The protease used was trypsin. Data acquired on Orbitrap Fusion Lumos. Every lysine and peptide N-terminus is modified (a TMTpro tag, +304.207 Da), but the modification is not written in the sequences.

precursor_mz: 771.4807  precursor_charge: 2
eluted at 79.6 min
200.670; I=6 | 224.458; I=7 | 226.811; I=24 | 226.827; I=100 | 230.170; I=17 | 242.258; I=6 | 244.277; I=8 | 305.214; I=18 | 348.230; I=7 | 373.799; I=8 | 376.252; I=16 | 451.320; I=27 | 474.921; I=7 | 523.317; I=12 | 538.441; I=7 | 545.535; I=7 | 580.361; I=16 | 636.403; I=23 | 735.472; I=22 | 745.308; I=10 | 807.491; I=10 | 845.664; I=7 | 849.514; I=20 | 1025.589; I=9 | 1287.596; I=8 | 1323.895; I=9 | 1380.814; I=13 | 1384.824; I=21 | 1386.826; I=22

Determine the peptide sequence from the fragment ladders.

The precursor is at m/z 771.4807, its charge is 2+, and its neutral mass is 1540.947 Da.

With water plus a proton (19.018) as the starting point, the y ladder from the C-terminus reads:
y1 451.320: +432.302 = K(+304.21)
y2 580.361: +129.041 = E
y4 807.491: +227.130 = a mass that would fit A + R, or L/I + N, or Q + V
The gap from the last y ion to the whole peptide (MH+) is 734.46, which corresponds to residues left unassigned

b ions in order from the N-terminus, measured from a proton (1.007):
b1 376.252: +375.245 = A with the terminal +304.21
b2 523.317: +147.065 = F
b3 636.403: +113.086 = L/I
b4 735.472: +99.069 = V
b5 849.514: +114.042 = N
From the last b ion to the whole peptide (MH+, less water): 674.43 = residues left unassigned

Across the two ladders, b 849.514 to the complement of y 580.361: 113.09 = L/I

The match is the peptide AFLVNIEK. Its calculated mass is 1540.947 Da. Note that the steps do not separate L from I.

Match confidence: very high, 99%
Peak identities:
451.320,y1
580.361,y2
807.491,y4
376.252,b1
523.317,b2
636.403,b3
735.472,b4
849.514,b5
305.214,intact tag